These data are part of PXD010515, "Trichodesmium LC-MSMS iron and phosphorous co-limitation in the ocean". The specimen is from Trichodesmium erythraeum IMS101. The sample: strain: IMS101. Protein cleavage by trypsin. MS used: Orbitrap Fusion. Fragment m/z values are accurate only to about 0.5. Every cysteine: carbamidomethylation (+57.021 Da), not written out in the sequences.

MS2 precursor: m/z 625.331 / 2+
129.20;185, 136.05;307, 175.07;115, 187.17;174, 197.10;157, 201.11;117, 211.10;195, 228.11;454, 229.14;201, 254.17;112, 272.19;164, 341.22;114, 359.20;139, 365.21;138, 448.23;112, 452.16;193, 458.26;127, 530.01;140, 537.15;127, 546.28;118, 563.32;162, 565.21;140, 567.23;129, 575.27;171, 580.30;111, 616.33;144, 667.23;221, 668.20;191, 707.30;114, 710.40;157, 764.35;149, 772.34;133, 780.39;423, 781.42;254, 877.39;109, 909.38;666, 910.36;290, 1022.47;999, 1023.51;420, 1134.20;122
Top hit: VQIELSQYNR (prob. 99%)
Matched intensity: 59%
Protein match: Sulfatase-modifying factor enzyme-like domain-containing protein (Tery_3524, Q10YR1)
Protein positions: 131-140
Order not shown by the fragments: V1-Q2, Q7-N9
Fragment assignments: 175.07 y_1 +R; 580.30 y_4 +QYN; 667.23 y_5 +S; 780.39 y_6 +L; 909.38 y_7 +E; 1022.47 y_8 +I; 228.11 b_2 +VQ; 341.22 b_3 +I; 211.10 b_2-NH3; 565.21 b_5-H2O; 452.16 y_3 or b_4-H2O; 616.33 parent-H2O 2+; 136.05 imm(Y); 781.42 y_6 13C; 910.36 y_7 13C; 1023.51 y_8 13C